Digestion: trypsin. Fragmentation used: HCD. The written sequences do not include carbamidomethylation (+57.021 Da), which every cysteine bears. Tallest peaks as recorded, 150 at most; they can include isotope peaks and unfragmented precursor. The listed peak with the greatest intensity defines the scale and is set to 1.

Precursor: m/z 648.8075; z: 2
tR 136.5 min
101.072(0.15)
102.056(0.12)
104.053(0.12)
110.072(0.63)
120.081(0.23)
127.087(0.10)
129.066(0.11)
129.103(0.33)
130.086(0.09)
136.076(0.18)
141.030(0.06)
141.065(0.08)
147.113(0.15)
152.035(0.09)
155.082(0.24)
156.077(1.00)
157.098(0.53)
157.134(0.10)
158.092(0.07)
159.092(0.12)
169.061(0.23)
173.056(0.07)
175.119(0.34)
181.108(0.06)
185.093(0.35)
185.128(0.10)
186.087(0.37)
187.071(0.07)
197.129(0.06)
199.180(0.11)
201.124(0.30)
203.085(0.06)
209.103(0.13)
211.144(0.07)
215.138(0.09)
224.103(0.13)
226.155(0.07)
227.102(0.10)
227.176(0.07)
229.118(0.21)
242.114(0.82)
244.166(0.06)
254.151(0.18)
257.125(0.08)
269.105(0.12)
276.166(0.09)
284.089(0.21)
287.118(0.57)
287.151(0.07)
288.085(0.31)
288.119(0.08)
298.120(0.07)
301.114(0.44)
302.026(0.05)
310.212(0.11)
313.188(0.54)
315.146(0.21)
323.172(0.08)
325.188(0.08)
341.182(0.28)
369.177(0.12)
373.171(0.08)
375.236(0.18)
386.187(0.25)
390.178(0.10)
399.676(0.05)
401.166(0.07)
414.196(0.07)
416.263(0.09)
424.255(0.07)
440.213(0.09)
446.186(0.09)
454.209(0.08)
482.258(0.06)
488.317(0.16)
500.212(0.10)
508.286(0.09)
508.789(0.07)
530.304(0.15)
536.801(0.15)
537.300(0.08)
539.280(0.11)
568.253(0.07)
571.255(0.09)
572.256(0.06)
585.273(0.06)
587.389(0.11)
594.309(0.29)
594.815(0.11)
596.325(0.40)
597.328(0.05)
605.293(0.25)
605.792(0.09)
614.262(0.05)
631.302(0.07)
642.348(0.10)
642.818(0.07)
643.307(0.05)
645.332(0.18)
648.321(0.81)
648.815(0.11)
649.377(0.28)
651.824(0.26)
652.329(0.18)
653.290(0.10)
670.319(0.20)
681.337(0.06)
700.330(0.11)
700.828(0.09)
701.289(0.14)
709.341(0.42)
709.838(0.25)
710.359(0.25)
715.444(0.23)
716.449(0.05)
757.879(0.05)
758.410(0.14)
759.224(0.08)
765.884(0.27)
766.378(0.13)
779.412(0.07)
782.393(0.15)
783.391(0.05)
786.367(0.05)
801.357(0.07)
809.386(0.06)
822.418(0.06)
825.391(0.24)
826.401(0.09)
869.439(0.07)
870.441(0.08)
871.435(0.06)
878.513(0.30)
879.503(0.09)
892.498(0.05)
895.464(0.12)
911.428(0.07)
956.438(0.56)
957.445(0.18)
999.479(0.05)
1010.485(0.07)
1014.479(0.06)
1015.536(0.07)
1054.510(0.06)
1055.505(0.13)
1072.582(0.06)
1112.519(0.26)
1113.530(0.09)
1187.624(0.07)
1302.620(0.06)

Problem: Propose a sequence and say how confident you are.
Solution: SPGVMDNPLVMH, probability 99%

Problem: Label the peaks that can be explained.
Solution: immonium M = 104.053, immonium H = 110.072, y1 = 156.077, a2 = 157.098, b2 = 185.093, b3-H2O = 224.103, b3 = 242.114, internal PGV = 254.151, y2-H2O = 269.105, y2 = 287.118, y2 M+1 = 288.119, internal PLV = 310.212, a4 = 313.188, b4-H2O = 323.172, internal NPL = 325.188, b4 = 341.182, y3 = 386.187, internal NPLV = 424.255, internal DNPL = 440.213, b5-H2O = 454.209, y5 = 596.325, y5 M+1 = 597.328, y11 2+ = 605.293, y11 2+ M+1 = 605.792, internal PGVMDN = 614.262, b7 = 701.289, y6 = 710.359, y7 = 825.391, y7 M+1 = 826.401, b9 = 911.428, y8 = 956.438, y8 M+1 = 957.445, b10 = 1010.485, y9 = 1055.505, y10 = 1112.519, y10 M+1 = 1113.530

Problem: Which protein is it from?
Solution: Myosin-7 (MYH7, P12883), residues 680 to 691.

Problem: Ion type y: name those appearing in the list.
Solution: y1, y2, y3, y5, y6, y7, y8, y9, y10 and y11.